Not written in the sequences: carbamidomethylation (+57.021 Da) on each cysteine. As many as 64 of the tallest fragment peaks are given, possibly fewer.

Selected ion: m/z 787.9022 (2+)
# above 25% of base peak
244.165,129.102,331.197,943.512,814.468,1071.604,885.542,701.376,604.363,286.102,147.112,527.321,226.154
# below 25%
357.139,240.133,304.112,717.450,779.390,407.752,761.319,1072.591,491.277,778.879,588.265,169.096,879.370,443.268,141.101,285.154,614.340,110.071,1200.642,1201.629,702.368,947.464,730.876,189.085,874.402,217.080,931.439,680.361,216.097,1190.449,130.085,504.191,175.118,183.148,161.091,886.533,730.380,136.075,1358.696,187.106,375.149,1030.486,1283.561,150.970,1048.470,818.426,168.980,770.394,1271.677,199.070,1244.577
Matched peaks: 147.11: y1 +K | 244.17: y2 +P | 331.20: y3 +S | 527.32: y5 +PV | 614.34: y6 +S | 701.38: y7 +S | 814.47: y8 +L | 943.51: y9 +E | 1071.60: y10 +K | 1200.64: y11 +E | 1271.68: y12 +A | 1358.70: y13 +S | 730.38: y14(2+) +T | 217.08: b2 +N[Deamidated]T | 304.11: b3 +S | 375.15: b4 +A | 504.19: b5 +E | 761.32: b7 +KE | 874.40: b8 +L | 1048.47: b10 +SS | 1244.58: b12 +PV | 129.10: y1-18 | 130.09: y1-17 | 226.15: y2-18 | 199.07: b2-18 | 286.10: b3-18 | 357.14: b4-18 | 1030.49: b10-18 | 189.09: a2 | 778.88: prec-18(2+) | 779.39: prec-17(2+) | 169.10: internal VS-18 | 187.11: internal VS
Candidate sequences: {"N[Deamidated]TSAEKELSSPVSPK": 0.99}
Modifications: deamidation on N1; Formula: C66H111N17O27; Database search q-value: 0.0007; Stretches of unproven order: P11-V12

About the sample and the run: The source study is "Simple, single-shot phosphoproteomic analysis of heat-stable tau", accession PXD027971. The study covers Macaca mulatta and Rattus norvegicus. Experimental condition: material: dorsolateral prefrontal cortex; time: 19.5 years of age; age group: aged, low tau phosphorylation; extract: heat-stable fraction, total lysate (unenriched). Proteolytic enzyme: trypsin. Instrument = Q Exactive.